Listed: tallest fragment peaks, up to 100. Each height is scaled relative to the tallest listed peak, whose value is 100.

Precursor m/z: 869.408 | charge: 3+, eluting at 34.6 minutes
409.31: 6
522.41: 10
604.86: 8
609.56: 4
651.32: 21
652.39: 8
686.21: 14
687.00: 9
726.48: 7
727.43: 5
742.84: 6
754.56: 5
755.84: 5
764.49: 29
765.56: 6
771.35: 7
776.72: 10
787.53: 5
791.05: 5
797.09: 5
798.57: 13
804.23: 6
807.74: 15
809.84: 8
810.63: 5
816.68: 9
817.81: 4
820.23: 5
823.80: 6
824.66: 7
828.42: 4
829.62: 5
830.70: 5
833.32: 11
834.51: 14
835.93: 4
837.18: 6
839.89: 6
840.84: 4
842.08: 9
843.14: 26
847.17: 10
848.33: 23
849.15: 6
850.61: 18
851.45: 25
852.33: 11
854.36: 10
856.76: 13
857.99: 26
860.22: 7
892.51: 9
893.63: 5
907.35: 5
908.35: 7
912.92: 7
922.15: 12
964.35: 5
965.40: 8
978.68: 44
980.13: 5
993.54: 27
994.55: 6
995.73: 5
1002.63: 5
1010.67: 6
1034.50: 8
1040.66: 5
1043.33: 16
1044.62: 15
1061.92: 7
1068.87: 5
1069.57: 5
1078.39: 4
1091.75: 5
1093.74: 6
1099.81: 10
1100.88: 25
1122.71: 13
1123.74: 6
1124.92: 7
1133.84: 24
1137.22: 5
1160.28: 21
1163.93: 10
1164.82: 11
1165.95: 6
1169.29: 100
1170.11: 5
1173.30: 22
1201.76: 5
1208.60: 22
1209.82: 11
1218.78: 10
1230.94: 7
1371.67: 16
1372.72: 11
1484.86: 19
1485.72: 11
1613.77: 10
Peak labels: 409.31 = y3 +M[Oxidation]DK, 522.41 = y4 +L, 651.32 = y5 +E, 764.49 = y6 +L, 892.51 = y7 +Q, 993.54 = y8 +T, 1122.71 = y9 +E, 1133.84 = y18^2+, 1169.29 = y19^2+ +A, 1218.78 = y20^2+ +V, 1208.60 = b10, 604.86 = b10^2+, 1371.67 = b11 +Y, 686.21 = b11^2+, 1484.86 = b12 +L, 742.84 = b12^2+, 1613.77 = b13 +E, 807.74 = b13^2+, 857.99 = b14^2+ +T, 922.15 = b15^2+ +Q, 978.68 = b16^2+ +L, 1043.33 = b17^2+ +E, 1099.81 = b18^2+ +L, 1173.30 = b19^2+ +M[Oxidation], 1160.28 = y19-H2O^2+, 798.57 = b13-H2O^2+, 652.39 = y5 13C, 765.56 = y6 13C, 893.63 = y7 13C, 994.55 = y8 13C, 1123.74 = y9 13C, 1372.72 = b11 13C, 1485.72 = b12 13C
Suggested sequence: [Carbamidomethyl]-IVADEEEHIDYLETQLELM[Oxidation]DK (0.65); else anything else (0.35)
Precursor neutral mass: 2605.202 Da

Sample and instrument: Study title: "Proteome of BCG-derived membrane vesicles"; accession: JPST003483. Origin (species): Mycobacterium tuberculosis variant bovis BCG. Vesicle proteins (10 µg) separated by 12% SDS-PAGE, Coomassie stained, 4 gel pieces per lane excised, reduced, alkylated, trypsin in-gel digested; nanoLC-MS/MS on Orbitrap Velos Pro with Advance UHPLC. Sample details: strain: BCG; material: membrane vesicles; extract: SDS-PAGE in-gel tryptic digest. Proteins were cut into peptides with trypsin. The measurements were made on LTQ Orbitrap Velos Pro. MS2 resolution: low (0.5 m/z tolerance).